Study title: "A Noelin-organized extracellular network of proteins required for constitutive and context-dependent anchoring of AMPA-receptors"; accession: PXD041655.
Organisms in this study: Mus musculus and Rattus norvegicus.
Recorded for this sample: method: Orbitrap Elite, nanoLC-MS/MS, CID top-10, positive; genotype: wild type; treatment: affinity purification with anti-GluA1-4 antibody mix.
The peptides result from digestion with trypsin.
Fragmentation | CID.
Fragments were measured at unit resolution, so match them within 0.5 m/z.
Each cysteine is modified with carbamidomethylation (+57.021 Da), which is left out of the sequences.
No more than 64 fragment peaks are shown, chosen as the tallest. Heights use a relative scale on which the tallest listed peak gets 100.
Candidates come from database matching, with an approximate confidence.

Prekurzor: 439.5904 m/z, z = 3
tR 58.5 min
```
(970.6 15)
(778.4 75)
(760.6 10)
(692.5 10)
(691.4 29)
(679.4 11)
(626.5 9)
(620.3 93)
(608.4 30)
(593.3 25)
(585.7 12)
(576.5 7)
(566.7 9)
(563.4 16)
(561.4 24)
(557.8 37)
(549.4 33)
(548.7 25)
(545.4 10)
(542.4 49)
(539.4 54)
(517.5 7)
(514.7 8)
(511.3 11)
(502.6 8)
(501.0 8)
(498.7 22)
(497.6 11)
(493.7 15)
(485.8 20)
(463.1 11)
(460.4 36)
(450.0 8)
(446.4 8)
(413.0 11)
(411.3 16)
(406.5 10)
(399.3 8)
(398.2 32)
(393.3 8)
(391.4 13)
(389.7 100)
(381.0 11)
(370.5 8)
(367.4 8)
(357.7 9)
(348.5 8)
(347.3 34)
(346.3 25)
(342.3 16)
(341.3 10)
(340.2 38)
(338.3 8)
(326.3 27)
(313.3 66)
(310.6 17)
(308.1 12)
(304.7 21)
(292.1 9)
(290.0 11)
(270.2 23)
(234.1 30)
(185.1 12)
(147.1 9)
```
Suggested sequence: LAQILSACILSK - very strong
PTMs: only the fixed ones
Calculated mass: 1315.7534 Da
Precursor mass error: -3.0 ppm
Precursor neutral mass: 1315.749 Da
Labelled peaks: 147.1 [y1], 185.1 [b2], 234.1 [y2], 313.3 [b3], 340.2 [b7-H2O 2+], 346.3 [y6 2+], 347.3 [y3], 389.7 [y7 2+], 446.4 [y8 2+], 460.4 [y4], 485.8 [b9 2+], 539.4 [b5], 542.4 [b10 2+], 608.4 [b6-H2O], 620.3 [y5], 626.5 [b6], 691.4 [y6], 692.5 [y6 isotope], 778.4 [y7], 970.6 [b9]